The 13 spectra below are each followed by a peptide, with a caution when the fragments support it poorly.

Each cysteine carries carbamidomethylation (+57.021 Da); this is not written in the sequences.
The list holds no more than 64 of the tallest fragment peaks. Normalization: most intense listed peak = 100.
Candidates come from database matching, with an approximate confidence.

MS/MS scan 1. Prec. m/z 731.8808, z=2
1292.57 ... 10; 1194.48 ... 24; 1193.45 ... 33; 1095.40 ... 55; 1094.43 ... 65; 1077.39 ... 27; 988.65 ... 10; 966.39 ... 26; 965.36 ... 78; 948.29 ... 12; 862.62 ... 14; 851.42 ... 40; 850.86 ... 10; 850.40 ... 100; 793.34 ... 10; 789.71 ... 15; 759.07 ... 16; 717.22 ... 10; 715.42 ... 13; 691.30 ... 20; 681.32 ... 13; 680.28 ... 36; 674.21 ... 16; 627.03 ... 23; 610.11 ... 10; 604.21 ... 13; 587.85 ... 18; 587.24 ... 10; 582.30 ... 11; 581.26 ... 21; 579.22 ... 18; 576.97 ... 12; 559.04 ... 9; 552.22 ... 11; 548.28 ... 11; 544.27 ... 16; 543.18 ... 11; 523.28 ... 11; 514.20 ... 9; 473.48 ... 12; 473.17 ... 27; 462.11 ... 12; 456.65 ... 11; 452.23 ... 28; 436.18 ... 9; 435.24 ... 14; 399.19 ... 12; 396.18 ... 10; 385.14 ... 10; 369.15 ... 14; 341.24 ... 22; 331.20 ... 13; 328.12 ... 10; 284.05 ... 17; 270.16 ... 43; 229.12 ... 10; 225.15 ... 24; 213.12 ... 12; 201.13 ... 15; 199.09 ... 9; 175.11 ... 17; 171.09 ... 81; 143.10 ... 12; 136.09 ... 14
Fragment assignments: 136.09 (immonium Y), 143.10 (a(2)), 171.09 (b(2)), 175.11 (y(1)), 270.16 (b(3)), 341.24 (a(4)), 369.15 (b(4)), 452.23 (y(3)), 581.26 (y(4)), 680.28 (y(5)), 681.32 (y(5) isotope), 793.34 (y(6)), 850.40 (y(7)), 965.36 (y(8)), 966.39 (y(8) isotope), 1094.43 (y(9)), 1095.40 (y(9) isotope), 1193.45 (y(10)), 1194.48 (y(10) isotope), 1292.57 (y(11))
Plausible peptides: {"VAVVEN(+0.98)GIVENYR": "95%"}

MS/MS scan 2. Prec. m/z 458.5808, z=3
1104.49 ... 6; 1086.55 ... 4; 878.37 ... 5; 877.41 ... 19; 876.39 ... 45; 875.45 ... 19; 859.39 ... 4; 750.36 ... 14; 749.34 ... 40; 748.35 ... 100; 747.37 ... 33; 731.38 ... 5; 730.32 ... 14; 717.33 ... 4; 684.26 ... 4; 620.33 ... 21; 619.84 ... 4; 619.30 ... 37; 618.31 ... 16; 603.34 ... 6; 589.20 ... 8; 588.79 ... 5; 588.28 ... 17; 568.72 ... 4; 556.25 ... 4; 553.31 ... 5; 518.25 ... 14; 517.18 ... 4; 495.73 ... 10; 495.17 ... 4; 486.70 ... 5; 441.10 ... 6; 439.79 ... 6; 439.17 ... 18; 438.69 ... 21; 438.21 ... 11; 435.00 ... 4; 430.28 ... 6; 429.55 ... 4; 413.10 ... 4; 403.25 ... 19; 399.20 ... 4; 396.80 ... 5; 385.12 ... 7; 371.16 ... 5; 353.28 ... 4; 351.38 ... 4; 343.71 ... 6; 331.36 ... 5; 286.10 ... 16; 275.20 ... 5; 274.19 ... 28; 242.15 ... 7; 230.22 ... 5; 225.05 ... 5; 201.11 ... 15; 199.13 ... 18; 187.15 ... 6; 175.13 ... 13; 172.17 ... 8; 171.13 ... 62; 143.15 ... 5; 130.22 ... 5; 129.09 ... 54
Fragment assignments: 171.13 (a(2)), 175.13 (y(1)), 199.13 (b(2)), 242.15 (a(3)), 274.19 (y(2)), 403.25 (y(3)), 438.69 (y(7)++), 495.73 (y(8)++), 518.25 (y(4)), 588.28 (y(10)++), 619.30 (y(5)), 730.32 (y(6)-H2O), 731.38 (y(6)-H2O isotope), 748.35 (y(6)), 749.34 (y(6) isotope), 859.39 (y(7)-NH3), 876.39 (y(7)), 877.41 (y(7) isotope), 1086.55 (y(9)-H2O), 1104.49 (y(9))
Plausible peptides: {"VVADIKETN(+0.98)EVR": "98%"}

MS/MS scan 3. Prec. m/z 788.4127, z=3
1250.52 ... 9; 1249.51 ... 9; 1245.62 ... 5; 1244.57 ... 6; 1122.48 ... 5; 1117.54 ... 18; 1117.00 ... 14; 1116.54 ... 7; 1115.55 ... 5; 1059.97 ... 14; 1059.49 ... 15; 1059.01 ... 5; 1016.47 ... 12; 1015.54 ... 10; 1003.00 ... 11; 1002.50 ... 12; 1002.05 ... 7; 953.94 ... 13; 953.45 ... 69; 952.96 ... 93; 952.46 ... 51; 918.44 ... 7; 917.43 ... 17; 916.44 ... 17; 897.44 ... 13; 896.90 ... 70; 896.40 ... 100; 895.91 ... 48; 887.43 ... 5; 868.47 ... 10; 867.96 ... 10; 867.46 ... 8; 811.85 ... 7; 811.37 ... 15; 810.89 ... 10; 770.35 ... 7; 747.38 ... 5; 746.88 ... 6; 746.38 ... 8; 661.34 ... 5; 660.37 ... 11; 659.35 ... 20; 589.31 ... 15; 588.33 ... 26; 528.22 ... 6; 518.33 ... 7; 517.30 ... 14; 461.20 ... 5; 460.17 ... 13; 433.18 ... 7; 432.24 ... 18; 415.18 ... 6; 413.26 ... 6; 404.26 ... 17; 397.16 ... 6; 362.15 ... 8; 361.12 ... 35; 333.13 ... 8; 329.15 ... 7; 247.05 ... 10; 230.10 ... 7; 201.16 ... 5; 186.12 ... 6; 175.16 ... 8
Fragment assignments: 175.16 (y(1)), 247.05 (b(2)), 361.12 (b(3)), 362.15 (b(3) isotope), 404.26 (y(4)), 460.17 (b(4)), 461.20 (b(4) isotope), 517.30 (y(5)), 588.33 (y(6)), 659.35 (y(7)), 660.37 (y(7) isotope), 770.35 (y(8)-NH3), 811.37 (y(15)++), 867.96 (y(16)++), 896.40 (y(17)++), 916.44 (y(9)), 952.96 (y(18)++), 1002.50 (y(19)++), 1015.54 (y(10)), 1016.47 (b(19)++), 1059.01 (y(20)++), 1059.97 (b(20)++), 1117.00 (y(21)++), 1249.51 (b(11))
Plausible peptides: {"MDNVIGLEIIEVVEQAAIASAR + a sodium ion in place of a proton (+21.982 Da) (site open)": "90%"}

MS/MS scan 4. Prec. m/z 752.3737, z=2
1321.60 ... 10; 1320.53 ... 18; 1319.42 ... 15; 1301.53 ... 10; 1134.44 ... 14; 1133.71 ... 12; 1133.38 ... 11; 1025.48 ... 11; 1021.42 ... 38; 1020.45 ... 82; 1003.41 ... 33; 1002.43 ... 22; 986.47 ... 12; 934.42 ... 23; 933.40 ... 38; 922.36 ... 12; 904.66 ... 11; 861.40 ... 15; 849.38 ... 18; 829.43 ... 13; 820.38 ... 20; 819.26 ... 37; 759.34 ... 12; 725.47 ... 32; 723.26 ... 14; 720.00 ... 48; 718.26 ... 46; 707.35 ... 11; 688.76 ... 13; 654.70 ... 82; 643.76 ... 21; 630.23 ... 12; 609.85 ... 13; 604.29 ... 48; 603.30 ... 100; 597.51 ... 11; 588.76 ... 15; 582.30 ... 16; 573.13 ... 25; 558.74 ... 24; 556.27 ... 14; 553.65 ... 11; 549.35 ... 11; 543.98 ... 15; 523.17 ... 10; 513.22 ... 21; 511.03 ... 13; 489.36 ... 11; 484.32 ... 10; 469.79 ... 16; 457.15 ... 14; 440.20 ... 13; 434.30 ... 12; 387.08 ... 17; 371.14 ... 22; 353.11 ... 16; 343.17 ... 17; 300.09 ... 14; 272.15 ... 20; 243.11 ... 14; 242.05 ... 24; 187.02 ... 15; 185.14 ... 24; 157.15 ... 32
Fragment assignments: 157.15 (a(2)), 185.14 (b(2)), 242.05 (b(3)), 343.17 (a(4)), 353.11 (b(4)-H2O), 371.14 (b(4)), 484.32 (b(5)), 489.36 (y(4)), 603.30 (y(5)), 604.29 (y(5) isotope), 718.26 (y(6)), 819.26 (y(7)), 820.38 (y(7) isotope), 933.40 (y(8)), 934.42 (y(8) isotope), 1002.43 (y(9)-H2O), 1003.41 (y(9)-NH3), 1020.45 (y(9)), 1021.42 (y(9) isotope), 1133.38 (y(10))
Plausible peptides: {"ALGEISNTN(+0.98)NINSR": "75%", "ALGEISNTNN(+0.98)INSR": "25%"}
The fragments leave the site open.

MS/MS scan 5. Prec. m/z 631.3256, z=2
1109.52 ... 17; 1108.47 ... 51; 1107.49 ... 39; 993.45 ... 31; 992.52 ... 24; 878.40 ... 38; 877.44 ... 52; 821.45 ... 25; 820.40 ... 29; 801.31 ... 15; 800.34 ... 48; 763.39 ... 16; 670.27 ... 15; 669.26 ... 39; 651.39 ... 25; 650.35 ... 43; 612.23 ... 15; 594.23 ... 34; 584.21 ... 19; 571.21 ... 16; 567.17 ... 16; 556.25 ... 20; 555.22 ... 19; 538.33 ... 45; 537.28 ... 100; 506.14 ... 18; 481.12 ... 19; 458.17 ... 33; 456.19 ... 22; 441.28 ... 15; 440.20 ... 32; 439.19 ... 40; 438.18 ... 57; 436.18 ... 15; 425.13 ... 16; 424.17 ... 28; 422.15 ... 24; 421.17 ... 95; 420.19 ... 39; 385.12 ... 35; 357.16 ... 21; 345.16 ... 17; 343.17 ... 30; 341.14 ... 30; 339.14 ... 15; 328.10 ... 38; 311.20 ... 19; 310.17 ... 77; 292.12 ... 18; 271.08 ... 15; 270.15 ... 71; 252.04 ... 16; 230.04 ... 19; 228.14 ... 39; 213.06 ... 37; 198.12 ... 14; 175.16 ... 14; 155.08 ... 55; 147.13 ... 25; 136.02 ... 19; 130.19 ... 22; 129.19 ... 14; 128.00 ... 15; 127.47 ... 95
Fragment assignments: 136.02 (immonium Y), 147.13 (y(1)), 155.08 (b(2)), 252.04 (b(3)-H2O), 270.15 (b(3)), 292.12 (y(2)-H2O), 310.17 (y(2)), 357.16 (a(4)), 385.12 (b(4)), 420.19 (y(3)-H2O), 424.17 (b(5)-H2O), 438.18 (y(3)), 481.12 (b(6)-H2O), 537.28 (y(4)), 538.33 (y(4) isotope), 584.21 (a(7)), 594.23 (b(7)-H2O), 612.23 (b(7)), 650.35 (y(5)), 763.39 (y(6)), 820.40 (y(7)), 877.44 (y(8)), 992.52 (y(9)), 1107.49 (y(10))
Plausible peptides: {"GPDDGGLIVQYK": "99%"}

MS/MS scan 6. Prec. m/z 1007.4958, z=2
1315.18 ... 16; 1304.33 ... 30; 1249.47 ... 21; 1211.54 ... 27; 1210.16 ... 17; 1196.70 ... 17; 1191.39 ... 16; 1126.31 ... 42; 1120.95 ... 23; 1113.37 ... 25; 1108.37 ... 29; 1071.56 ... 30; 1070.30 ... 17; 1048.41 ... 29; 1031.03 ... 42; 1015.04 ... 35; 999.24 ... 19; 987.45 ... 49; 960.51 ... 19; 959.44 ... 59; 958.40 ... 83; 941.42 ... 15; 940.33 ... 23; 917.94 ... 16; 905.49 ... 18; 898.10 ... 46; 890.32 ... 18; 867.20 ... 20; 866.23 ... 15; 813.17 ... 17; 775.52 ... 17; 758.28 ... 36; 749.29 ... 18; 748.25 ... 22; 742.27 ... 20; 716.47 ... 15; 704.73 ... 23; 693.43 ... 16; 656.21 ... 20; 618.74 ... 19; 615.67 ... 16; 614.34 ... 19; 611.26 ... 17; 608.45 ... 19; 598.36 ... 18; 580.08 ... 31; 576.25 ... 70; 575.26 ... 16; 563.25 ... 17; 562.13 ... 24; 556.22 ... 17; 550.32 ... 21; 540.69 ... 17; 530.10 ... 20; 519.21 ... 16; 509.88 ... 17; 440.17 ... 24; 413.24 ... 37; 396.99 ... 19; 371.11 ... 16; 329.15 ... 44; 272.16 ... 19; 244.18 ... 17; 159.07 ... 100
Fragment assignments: 159.07 (immonium W), 329.15 (b(3)), 519.21 (y(5)), 556.22 (b(5)), 576.25 (y(6)), 580.08 (y(12)++), 608.45 (y(13)++), 748.25 (y(8)), 958.40 (y(10)), 959.44 (y(10) isotope), 1071.56 (y(11))
Plausible peptides: {"AAWINENGSLPIGN(+0.98)GTAEAK": "85%"}

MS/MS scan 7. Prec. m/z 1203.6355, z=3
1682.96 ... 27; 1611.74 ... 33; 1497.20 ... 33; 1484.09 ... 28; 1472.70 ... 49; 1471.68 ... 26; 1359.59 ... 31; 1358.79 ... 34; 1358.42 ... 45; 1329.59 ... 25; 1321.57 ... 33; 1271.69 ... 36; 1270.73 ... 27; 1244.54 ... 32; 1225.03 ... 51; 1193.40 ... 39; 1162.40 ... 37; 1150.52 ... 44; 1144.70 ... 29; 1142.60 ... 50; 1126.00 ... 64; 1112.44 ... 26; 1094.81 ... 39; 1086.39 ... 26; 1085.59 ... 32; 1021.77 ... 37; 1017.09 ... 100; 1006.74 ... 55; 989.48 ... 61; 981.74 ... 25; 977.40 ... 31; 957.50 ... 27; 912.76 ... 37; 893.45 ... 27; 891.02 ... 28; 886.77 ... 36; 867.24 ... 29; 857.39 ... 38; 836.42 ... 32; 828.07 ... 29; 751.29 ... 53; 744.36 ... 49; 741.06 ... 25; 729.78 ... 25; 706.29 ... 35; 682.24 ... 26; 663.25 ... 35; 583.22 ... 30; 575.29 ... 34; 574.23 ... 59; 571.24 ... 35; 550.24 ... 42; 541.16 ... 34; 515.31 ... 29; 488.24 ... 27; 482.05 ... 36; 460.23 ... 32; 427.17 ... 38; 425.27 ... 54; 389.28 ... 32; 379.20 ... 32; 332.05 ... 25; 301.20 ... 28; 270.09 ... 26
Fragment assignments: 270.09 (b(2)), 460.23 (y(4)), 574.23 (y(5)), 744.36 (y(7)), 891.02 (y(17)++), 989.48 (b(8)), 1085.59 (y(10)), 1126.00 (b(22)++ or y(23)++), 1142.60 (y(11)), 1244.54 (b(11)), 1270.73 (y(12)), 1471.68 (y(14))
Plausible peptides: {"RLDFIQTDAAINPGNSGGPLVNSQGEVIGINTAIR selected as M+1": "85%"}

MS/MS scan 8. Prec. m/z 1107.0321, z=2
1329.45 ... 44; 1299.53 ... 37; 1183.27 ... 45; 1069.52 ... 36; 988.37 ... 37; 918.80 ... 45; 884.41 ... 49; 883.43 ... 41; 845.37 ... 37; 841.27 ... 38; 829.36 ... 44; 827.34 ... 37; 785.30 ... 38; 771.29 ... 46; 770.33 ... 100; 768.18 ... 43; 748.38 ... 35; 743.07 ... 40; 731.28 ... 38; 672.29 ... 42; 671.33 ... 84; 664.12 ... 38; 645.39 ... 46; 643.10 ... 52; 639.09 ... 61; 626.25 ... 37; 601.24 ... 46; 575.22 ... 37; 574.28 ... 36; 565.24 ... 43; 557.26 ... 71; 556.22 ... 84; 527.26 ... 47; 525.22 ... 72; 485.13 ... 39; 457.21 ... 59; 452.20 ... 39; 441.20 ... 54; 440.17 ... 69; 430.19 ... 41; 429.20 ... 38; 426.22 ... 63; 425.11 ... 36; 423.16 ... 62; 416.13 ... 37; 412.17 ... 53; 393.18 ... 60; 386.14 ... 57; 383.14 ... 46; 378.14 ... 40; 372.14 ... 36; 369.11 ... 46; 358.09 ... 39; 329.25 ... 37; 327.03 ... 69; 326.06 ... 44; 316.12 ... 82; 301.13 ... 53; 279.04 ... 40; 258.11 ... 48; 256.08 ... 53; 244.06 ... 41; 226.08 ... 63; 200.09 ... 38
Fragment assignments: 258.11 (b(3)), 372.14 (b(4)), 393.18 (y(3)), 485.13 (b(5)), 525.22 (b(6)-NH3), 556.22 (y(4)), 671.33 (y(5)), 672.29 (y(5) isotope), 770.33 (y(6)), 771.29 (y(6) isotope), 883.43 (y(7)), 1069.52 (y(8)), 1329.45 (b(13))
Plausible peptides: {"AGENLGGSDIDNWLVDYFVK selected as M+1": "98%"}

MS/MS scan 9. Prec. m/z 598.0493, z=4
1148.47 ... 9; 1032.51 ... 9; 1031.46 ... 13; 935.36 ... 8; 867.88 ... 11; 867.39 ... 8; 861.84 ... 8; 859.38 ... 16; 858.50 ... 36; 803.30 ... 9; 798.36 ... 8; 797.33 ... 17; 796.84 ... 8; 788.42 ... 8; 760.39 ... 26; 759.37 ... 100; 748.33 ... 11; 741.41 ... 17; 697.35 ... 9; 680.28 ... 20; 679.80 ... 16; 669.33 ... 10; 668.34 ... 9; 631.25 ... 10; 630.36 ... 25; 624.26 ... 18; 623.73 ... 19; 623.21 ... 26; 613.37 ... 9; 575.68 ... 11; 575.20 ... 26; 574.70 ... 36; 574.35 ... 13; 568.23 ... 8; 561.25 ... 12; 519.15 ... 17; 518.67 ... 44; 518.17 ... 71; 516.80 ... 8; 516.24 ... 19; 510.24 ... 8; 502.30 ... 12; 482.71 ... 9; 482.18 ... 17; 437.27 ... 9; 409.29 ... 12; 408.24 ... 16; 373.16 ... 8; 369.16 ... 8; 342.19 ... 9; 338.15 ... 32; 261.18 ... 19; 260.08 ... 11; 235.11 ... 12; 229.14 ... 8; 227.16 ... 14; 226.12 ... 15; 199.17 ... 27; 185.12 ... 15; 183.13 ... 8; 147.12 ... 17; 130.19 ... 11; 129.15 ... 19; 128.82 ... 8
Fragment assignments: 129.15 (y(1)-H2O), 147.12 (y(1)), 199.17 (a(2)), 261.18 (y(2)), 342.19 (b(3)), 408.24 (y(3)), 516.24 (y(8)++), 518.17 (b(10)++), 574.70 (b(11)++), 623.21 (b(12)++), 668.34 (y(5)), 679.80 (b(13)++), 759.37 (y(20)+++), 796.84 (b(15)++), 797.33 (y(6)), 798.36 (y(6) isotope), 858.50 (y(14)-H2O++), 861.84 (b(16)++), 867.88 (y(14)++), 935.36 (b(17)++), 1031.46 (y(8)), 1032.51 (y(8) isotope), 1148.47 (b(11))
Plausible peptides: {"LLDSGVAPEDIPLPHEFLFNK with a calcium ion in place of two protons (+37.947 Da) (unlocalised)": "90%"}

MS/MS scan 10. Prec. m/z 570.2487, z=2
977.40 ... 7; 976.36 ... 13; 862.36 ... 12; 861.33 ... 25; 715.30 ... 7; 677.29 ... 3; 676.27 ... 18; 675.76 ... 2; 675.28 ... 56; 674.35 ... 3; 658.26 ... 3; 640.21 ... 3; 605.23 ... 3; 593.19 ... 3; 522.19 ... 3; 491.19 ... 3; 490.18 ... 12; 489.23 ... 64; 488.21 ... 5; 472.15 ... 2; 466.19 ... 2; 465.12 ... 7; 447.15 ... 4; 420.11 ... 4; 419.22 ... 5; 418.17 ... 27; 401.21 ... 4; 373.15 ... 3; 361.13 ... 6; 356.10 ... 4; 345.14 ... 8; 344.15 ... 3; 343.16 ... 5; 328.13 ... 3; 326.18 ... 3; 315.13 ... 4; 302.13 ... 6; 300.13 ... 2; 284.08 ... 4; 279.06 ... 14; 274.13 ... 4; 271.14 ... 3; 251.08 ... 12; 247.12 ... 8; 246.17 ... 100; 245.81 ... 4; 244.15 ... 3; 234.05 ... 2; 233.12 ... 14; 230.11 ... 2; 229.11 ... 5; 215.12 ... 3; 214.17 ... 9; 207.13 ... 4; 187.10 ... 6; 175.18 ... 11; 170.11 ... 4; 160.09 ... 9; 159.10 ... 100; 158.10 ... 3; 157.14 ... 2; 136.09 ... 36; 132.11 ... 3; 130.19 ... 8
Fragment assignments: 157.14 (y(1)-H2O), 158.10 (y(1)-NH3), 159.10 (immonium W), 175.18 (y(1)), 229.11 (y(2)-NH3), 246.17 (y(2)), 251.08 (a(2)), 279.06 (b(2)), 343.16 (y(3)-H2O), 361.13 (y(3)), 401.21 (y(4)-NH3), 418.17 (y(4)), 419.22 (y(4) isotope), 447.15 (b(3)-H2O), 465.12 (b(3)), 466.19 (b(3) isotope), 472.15 (y(5)-NH3), 489.23 (y(5)), 490.18 (y(5) isotope), 658.26 (y(6)-NH3), 675.28 (y(6)), 861.33 (y(7)), 862.36 (y(7) isotope), 976.36 (y(8)), 977.40 (y(8) isotope)
Plausible peptides: {"YDWWAGN(+0.98)AR": "98%"}

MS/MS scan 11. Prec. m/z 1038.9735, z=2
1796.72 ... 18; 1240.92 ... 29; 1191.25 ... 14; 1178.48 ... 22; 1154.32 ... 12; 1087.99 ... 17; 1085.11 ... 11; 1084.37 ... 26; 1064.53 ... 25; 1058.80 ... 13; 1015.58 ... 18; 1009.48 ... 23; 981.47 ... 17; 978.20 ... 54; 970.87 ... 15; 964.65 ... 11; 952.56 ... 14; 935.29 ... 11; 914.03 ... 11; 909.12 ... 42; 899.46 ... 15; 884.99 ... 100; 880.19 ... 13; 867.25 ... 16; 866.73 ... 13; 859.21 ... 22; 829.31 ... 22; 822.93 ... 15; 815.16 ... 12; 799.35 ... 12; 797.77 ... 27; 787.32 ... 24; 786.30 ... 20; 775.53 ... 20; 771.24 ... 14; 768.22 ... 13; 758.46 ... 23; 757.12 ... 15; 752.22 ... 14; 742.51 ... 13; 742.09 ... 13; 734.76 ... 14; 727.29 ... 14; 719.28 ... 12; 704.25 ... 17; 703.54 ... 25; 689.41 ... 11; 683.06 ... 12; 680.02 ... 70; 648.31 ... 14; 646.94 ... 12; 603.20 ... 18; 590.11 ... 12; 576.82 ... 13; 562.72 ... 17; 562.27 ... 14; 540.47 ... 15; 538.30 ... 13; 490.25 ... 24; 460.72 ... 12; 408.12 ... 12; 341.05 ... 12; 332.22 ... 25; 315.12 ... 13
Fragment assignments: 315.12 (y(3)-NH3), 332.22 (y(3)), 490.25 (y(5)), 540.47 (y(10)++), 704.25 (y(7)), 768.22 (b(7)-H2O), 786.30 (b(7)), 899.46 (b(8)), 981.47 (y(18)++ or b(9)-NH3), 1178.48 (y(11))
Plausible peptides: {"DTETSN(+0.98)HLVDM(+15.99)IVDSAGQK": "90%"}

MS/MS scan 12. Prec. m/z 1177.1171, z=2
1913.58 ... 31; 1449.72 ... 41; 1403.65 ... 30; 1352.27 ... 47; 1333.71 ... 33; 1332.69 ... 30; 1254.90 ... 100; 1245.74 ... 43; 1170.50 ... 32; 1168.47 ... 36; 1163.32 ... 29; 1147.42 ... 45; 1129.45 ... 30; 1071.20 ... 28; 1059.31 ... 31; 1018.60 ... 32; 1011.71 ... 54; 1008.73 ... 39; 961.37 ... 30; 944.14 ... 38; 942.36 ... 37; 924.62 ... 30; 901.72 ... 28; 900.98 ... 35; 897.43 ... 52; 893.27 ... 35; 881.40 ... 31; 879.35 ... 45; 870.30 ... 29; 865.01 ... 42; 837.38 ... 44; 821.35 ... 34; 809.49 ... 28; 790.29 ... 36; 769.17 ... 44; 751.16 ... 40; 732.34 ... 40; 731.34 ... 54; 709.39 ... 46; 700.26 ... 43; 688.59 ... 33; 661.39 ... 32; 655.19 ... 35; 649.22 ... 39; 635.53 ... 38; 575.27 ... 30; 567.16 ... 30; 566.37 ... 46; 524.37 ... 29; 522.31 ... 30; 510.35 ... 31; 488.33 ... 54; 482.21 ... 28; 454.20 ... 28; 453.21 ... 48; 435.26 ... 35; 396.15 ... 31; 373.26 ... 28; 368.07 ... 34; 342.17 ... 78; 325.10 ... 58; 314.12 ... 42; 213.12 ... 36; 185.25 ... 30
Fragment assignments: 314.12 (b(3)), 482.21 (b(5)), 488.33 (y(4)), 709.39 (b(7)), 731.34 (y(7)), 809.49 (a(8)), 837.38 (b(8)), 1332.69 (y(13)), 1403.65 (y(14))
Plausible peptides: {"ALEAPLNQIAN(+0.98)NSGVEGSVIVEK": "45%", "ALEAPLNQIANN(+0.98)SGVEGSVIVEK": "40%"}
The fragments leave the site open.

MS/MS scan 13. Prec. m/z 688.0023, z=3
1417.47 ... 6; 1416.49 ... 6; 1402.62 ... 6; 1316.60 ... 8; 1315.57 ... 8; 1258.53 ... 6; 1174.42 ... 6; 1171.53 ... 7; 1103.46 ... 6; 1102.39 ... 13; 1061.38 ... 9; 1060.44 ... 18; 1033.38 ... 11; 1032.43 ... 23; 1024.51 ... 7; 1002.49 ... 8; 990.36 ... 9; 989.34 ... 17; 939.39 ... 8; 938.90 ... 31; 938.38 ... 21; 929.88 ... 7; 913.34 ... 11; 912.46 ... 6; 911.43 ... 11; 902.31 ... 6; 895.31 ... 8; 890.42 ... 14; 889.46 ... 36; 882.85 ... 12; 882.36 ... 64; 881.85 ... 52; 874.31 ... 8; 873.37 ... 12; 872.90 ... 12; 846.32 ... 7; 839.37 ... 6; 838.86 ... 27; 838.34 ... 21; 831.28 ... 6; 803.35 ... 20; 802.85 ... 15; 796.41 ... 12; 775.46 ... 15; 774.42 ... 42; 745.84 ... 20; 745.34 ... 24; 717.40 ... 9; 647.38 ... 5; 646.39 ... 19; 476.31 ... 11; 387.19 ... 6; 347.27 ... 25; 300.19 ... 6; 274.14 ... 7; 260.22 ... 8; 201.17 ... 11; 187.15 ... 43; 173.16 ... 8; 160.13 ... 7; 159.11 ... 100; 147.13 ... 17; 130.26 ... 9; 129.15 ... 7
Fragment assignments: 129.15 (y(1)-H2O), 147.13 (y(1)), 159.11 (a(2)), 187.15 (b(2)), 260.22 (y(2)), 300.19 (b(3)), 347.27 (y(3)), 387.19 (b(4)), 476.31 (y(4)), 646.39 (y(6)), 647.38 (y(6) isotope), 717.40 (y(7)), 745.34 (y(15)++), 774.42 (y(8)), 775.46 (y(8) isotope), 803.35 (y(16)++), 838.86 (y(17)++), 872.90 (y(18)-H2O++), 873.37 (b(10)-H2O or y(18)-NH3++), 882.36 (y(18)++), 911.43 (y(9)), 912.46 (y(9) isotope), 938.90 (y(19)++), 1024.51 (y(10)), 1171.53 (y(11)), 1258.53 (y(12)), 1315.57 (y(13)), 1316.60 (y(13) isotope), 1402.62 (y(14))
Plausible peptides: {"SVISADSSGSFIDGAGLESLK plus a sodium ion in place of a proton (+21.982 Da), site not determined": "90%"}

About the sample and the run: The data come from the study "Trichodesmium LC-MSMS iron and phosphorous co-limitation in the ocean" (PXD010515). The sample was obtained from Trichodesmium erythraeum IMS101. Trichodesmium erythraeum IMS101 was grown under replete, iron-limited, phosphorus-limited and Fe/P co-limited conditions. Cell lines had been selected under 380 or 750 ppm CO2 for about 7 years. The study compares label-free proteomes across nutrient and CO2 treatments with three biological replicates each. Sample conditions: strain: IMS101. Protein cleavage by trypsin. Measurements were performed with Orbitrap Fusion as the instrument. Low-resolution MS/MS; allow 0.5 m/z on fragment masses.